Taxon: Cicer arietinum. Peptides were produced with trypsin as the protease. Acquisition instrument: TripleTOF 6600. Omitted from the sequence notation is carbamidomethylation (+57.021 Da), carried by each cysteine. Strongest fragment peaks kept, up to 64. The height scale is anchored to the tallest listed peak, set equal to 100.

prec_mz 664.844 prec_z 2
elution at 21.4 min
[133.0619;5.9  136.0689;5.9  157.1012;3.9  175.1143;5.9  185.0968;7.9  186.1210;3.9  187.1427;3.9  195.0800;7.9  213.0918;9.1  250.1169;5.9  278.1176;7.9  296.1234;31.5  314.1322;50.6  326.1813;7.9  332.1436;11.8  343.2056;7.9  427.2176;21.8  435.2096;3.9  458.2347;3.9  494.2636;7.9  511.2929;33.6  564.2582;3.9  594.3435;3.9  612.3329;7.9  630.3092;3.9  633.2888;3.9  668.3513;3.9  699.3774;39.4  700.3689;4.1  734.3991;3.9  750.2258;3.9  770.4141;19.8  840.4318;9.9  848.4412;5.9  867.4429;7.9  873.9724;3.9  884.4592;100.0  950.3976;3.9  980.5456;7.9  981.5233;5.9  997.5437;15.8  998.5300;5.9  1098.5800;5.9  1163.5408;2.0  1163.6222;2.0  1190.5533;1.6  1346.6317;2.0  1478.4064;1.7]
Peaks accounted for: 343.21 (y3 +PAR), 511.29 (y5 +PA), 699.38 (y7 +ST), 770.41 (y8 +A), 884.46 (y9 +N), 997.54 (y10 +I), 1098.58 (y11 +T), 332.14 (b3 +[Acetyl]-STT), 630.31 (b6 +INA), 326.18 (y3-NH3), 494.26 (y5-NH3), 594.34 (y6-H2O), 867.44 (y9-NH3), 314.13 (b3-H2O), 427.22 (b4-H2O)
Call: [Acetyl]-STTINASTPAPAR (confident, 99%)
Molecular formula: C55H93N17O21; Monoisotopic mass: 1327.6732 Da; Matched intensity: 64%; Bonds covered: 7 of 12; Source protein: Xanthoxin dehydrogenase (LOC101515018, A0A1S2Y5V8); Organism: Cicer arietinum